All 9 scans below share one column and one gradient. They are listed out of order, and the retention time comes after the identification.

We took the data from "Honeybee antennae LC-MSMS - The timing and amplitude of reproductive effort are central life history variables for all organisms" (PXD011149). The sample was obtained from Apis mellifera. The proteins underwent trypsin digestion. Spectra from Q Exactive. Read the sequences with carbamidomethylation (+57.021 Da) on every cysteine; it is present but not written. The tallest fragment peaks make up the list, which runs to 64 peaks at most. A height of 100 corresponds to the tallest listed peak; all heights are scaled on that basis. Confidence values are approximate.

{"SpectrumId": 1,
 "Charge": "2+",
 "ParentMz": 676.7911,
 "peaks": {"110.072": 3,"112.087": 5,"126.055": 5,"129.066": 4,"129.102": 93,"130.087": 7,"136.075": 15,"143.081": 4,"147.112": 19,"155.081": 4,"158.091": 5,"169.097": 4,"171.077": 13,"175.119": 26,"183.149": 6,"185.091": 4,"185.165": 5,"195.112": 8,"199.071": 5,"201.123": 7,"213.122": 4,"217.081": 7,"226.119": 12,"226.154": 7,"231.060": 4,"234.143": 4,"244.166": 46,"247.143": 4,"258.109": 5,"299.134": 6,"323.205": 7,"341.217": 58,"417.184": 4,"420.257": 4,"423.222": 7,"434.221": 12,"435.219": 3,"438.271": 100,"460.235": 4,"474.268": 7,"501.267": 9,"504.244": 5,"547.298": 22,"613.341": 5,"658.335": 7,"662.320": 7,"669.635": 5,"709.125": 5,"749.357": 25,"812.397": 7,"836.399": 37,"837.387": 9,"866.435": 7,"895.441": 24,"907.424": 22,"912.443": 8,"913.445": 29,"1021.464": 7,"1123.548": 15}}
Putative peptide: TDDNASSDIMQR 0.99
Annotation: {"y7": 836.399, "y1": 175.119, "y6": 749.357, "y4": 547.298, "y8": 907.424, "y3": 434.221, "y9": 1021.464, "y5": 662.320, "b2": 217.081, "b2-18": 199.071, "y1-17": 158.091, "Imm-R-17": 112.087, "y3-17": 417.184}
Retention time: 15.4 min

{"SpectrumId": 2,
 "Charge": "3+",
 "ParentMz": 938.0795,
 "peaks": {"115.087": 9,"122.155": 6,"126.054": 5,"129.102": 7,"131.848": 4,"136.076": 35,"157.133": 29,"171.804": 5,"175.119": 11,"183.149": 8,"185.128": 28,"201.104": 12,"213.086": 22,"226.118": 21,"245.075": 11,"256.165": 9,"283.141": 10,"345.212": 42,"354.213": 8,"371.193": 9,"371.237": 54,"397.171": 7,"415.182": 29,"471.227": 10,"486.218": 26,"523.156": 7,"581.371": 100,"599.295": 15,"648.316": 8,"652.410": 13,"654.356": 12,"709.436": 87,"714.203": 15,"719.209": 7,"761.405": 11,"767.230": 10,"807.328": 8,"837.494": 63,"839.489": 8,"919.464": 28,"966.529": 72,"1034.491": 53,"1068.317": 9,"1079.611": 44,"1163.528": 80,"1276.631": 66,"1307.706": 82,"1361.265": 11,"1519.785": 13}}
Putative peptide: YDDEDEDEGPQPDPMLEQGAPIPVR 0.99
Annotation: {"y5": 581.371, "y7": 709.436, "y12": 1307.706, "y9": 966.529, "y8": 837.494, "y3": 371.237, "y10": 1079.611, "Imm-Y": 136.076, "internal-PD": 213.086, "internal-PQ": 226.118, "y14": 1519.785, "y6": 652.410, "y12(2+)": 654.356, "y1": 175.119, "internal-DE": 245.075, "b6": 767.230, "b9": 1068.317, "y3-17": 354.213, "b4": 523.156}
Probably mixed in: ALADDIIEDGTLTSDPTK/2 at m/z 937.96, with b2 185.128, b3 256.165, y3 345.212, b4 371.193, b5 486.218, b6 599.295, y6 648.316, y9 919.464, y10 1034.491, y11 1163.528
Retention time: 61.8 min

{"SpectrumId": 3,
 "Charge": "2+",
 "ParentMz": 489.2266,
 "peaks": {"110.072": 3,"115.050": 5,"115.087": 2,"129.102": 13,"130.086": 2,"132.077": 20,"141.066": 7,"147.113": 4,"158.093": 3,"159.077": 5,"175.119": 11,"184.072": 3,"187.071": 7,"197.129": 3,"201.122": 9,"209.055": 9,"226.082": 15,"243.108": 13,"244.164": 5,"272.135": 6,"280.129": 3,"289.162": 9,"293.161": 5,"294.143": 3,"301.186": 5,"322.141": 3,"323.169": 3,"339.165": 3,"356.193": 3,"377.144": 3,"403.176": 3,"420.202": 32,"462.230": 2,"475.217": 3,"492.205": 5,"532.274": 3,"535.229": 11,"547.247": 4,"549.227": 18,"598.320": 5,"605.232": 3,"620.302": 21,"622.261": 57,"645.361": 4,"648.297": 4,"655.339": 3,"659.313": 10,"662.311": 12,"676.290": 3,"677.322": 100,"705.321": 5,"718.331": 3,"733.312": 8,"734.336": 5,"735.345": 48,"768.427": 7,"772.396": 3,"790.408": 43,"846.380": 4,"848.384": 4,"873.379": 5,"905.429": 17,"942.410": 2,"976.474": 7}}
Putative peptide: NQLSDMNR 0.99
Annotation: {"y5": 622.261, "y6": 735.345, "y3": 420.202, "b2-17": 226.082, "b2": 243.108, "y1": 175.119, "y4": 535.229, "y2": 289.162, "y2-17": 272.135, "y7-17": 846.380, "y3-17": 403.176, "y5-17": 605.232, "b3-17": 339.165, "b3": 356.193, "y1-17": 158.093}
Retention time: 11.2 min

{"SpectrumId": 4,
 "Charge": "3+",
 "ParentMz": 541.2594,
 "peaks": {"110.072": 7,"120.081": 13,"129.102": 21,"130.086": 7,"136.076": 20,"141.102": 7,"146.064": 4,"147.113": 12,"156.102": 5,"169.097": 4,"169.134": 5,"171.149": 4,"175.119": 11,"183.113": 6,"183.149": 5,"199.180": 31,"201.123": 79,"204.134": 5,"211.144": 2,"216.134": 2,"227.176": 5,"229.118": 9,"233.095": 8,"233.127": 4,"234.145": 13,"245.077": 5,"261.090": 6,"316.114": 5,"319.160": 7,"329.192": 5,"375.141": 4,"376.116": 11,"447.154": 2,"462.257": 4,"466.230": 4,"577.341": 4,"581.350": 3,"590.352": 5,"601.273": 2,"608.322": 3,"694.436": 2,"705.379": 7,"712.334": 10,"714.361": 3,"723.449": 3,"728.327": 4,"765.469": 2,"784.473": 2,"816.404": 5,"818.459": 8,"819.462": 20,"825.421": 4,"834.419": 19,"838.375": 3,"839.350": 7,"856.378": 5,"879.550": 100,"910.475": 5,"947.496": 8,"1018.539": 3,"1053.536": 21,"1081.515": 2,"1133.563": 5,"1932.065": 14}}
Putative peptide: DIMEDAIEDKLDSK 0.99
Annotation: {"a2": 201.123, "y1-18": 129.102, "y7": 834.419, "y2": 234.145, "y1": 147.113, "internal-MED": 376.116, "b2": 229.118, "y8": 947.496, "y6": 705.379, "y1-17": 130.086, "y7-18": 816.404, "internal-EDA": 316.114, "y10": 1133.563, "y5": 590.352, "y4": 462.257, "y9": 1018.539, "internal-MEDA": 447.154, "y2-18": 216.134}
Retention time: 56.4 min

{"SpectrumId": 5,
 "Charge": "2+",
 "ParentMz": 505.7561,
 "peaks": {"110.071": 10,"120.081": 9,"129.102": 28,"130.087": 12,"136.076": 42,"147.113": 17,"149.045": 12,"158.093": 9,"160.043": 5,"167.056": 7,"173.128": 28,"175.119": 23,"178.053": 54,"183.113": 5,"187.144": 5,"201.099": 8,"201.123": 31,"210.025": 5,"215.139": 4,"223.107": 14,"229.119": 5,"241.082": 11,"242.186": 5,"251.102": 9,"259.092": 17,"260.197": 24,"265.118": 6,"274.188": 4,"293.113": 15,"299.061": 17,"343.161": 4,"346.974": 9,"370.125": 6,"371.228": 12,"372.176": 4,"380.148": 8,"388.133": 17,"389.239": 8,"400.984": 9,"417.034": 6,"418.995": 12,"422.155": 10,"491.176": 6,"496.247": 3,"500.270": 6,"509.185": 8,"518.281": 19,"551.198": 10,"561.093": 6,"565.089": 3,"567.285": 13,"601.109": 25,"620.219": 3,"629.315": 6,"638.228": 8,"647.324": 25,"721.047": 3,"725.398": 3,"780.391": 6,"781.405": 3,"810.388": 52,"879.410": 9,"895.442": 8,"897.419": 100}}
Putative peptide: ISYEEELK 0.99
Annotation: {"y7": 897.419, "y6": 810.388, "Imm-Y": 136.076, "b2": 201.123, "a2": 173.128, "y1-18": 129.102, "y5": 647.324, "y2": 260.197, "y4": 518.281, "y1": 147.113, "internal-EEE": 388.133, "internal-EE": 259.092, "internal-YE": 293.113, "internal-SY-28": 223.107, "y3-18": 371.228, "y1-17": 130.087, "internal-EE-18": 241.082, "internal-YEE": 422.155, "internal-YEEE": 551.198, "y7-18": 879.410, "internal-SY": 251.102, "y3": 389.239, "internal-SYE": 380.148, "internal-SYEE": 509.185, "y5-18": 629.315, "y4-18": 500.270, "internal-EEE-18": 370.125, "internal-YE-28": 265.118, "y2-18": 242.186, "b2-18": 183.113, "internal-EEL": 372.176}
Retention time: 23.4 min

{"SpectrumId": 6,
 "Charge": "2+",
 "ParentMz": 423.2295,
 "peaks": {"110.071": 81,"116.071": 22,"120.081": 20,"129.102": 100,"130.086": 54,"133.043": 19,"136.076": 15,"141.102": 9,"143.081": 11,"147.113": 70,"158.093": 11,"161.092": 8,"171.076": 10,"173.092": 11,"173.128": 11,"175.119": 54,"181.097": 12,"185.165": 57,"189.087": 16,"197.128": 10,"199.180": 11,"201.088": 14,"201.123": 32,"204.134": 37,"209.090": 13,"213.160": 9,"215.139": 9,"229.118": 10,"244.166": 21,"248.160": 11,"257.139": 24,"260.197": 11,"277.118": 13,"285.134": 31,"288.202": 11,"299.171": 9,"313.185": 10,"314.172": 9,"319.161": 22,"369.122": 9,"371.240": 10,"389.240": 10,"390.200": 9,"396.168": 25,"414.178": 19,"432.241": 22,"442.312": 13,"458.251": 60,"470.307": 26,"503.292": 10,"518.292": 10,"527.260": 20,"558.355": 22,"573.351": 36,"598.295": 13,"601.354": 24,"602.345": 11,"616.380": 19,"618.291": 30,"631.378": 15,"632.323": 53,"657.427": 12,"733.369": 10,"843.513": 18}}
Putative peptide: HFEIATK 0.95
Annotation: {"y1-18": 129.102, "Imm-H": 110.071, "y1": 147.113, "y1-17": 130.086, "b2": 285.134, "b3-18": 396.168, "a2": 257.139, "Imm-F": 120.081, "b4": 527.260, "b3": 414.178, "b5": 598.295, "y2": 248.160, "internal-EIA": 314.172, "internal-FEI": 390.200}
Retention time: 15.3 min

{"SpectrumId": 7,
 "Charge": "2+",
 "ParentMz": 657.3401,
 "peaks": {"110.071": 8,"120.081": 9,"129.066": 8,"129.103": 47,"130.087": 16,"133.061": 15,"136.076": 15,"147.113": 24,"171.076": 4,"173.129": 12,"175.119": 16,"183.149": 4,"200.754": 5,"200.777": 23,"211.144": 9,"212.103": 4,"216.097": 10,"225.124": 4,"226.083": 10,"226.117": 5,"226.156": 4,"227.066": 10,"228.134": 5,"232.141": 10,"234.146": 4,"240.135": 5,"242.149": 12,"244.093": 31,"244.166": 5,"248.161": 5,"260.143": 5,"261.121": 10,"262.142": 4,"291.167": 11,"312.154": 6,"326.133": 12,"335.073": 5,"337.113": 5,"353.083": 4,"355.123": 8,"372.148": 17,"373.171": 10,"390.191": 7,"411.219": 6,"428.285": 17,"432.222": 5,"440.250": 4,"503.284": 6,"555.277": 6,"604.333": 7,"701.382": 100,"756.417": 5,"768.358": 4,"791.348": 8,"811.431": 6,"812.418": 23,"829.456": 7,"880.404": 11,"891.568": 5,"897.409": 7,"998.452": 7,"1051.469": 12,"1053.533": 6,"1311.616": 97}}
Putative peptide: DQQLQPTLQDK 0.99
Annotation: {"y6": 701.382, "y1-18": 129.103, "b2": 244.093, "y1": 147.113, "y7-17": 812.418, "b3": 372.148, "y1-17": 130.087, "y3-17": 373.171, "a2": 216.097, "b2-18": 226.083, "b2-17": 227.066, "b3-17": 355.123, "y5": 604.333, "y3": 390.191, "y7": 829.456, "y7-18": 811.431, "y4": 503.284, "internal-PTLQD": 555.277, "y2": 262.142, "internal-LQPT": 440.250}
Probably mixed in: NSITEFNSGTSR/2 at m/z 656.81, with y1 175.119, y7 768.358, y8 897.409, y9 998.452, b10 1051.469
Retention time: 17.5 min

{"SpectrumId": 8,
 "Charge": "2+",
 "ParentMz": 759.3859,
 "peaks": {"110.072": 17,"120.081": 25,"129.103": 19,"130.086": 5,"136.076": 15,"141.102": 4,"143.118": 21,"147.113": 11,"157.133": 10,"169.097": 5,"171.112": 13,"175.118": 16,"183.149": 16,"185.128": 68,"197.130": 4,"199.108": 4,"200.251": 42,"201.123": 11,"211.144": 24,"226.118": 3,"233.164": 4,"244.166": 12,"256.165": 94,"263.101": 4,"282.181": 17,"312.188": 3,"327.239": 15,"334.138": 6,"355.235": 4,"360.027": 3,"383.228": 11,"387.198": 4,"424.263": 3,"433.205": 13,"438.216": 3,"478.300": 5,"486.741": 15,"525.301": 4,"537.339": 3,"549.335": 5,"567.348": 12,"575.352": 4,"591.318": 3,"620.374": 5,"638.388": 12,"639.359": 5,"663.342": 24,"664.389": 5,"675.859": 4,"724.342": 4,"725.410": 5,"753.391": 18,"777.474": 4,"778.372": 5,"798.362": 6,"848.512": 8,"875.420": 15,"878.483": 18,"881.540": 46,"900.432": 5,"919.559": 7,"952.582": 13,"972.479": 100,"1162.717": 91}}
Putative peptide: VAFDIPPDYLPDR 0.99
Annotation: {"y8": 972.479, "Imm-F": 120.081, "y5": 663.342, "a2": 143.118, "y1": 175.118, "y7": 875.420, "Imm-Y": 136.076, "y8(2+)": 486.741, "b4": 433.205, "b2": 171.112, "internal-AFD": 334.138, "y6": 778.372, "y3": 387.198, "y7(2+)": 438.216}
Retention time: 67.1 min

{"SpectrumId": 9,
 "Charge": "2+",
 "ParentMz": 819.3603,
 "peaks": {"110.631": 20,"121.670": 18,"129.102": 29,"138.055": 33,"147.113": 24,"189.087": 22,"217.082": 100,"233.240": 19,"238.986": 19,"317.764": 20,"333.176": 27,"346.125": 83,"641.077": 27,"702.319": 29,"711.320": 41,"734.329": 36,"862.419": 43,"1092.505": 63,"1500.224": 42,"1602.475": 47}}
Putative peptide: SEEAETEKSNAEGEK 0.99
Annotation: {"b2": 217.082, "b3": 346.125, "y10": 1092.505, "y8": 862.419, "y13(2+)": 711.320, "y7": 734.329, "y1-18": 129.102, "y13-18(2+)": 702.319, "y3": 333.176, "y1": 147.113, "a2": 189.087}
Retention time: 7.9 min